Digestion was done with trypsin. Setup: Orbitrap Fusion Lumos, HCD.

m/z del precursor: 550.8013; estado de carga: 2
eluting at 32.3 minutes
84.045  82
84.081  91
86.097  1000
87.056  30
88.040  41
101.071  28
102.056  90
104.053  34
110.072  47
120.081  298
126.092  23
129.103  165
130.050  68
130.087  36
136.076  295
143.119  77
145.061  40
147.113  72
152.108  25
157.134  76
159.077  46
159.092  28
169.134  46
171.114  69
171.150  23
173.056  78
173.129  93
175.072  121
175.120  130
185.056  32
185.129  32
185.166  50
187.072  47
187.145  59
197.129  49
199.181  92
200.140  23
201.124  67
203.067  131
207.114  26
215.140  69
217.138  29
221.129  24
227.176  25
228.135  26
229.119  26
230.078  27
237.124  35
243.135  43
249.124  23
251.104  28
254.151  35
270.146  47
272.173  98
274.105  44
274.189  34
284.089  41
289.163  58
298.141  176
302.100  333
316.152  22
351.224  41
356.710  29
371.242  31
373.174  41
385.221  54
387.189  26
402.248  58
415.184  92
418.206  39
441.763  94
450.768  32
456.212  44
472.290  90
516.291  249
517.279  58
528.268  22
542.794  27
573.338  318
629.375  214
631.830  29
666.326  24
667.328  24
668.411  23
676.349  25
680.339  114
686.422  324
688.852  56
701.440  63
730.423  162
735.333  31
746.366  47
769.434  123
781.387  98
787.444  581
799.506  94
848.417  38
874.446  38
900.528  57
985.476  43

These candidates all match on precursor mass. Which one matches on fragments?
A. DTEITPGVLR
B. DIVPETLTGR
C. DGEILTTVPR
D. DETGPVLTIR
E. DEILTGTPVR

DGEILTTVPR (C).

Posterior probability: 99%
Annotated peaks:
m/z 84.05: immonium E-18
m/z 86.10: immonium L/I
m/z 88.04: a1
m/z 102.06: immonium E
m/z 145.06: a2
m/z 173.06: b2
m/z 175.12: y1
m/z 272.17: y2
m/z 274.11: a3
m/z 284.09: b3-18
m/z 302.10: b3
m/z 371.24: y3
m/z 387.19: a4
m/z 415.18: b4
m/z 472.29: y4
m/z 528.27: b5
m/z 573.34: y5
m/z 668.41: y6-18
m/z 686.42: y6
m/z 799.51: y7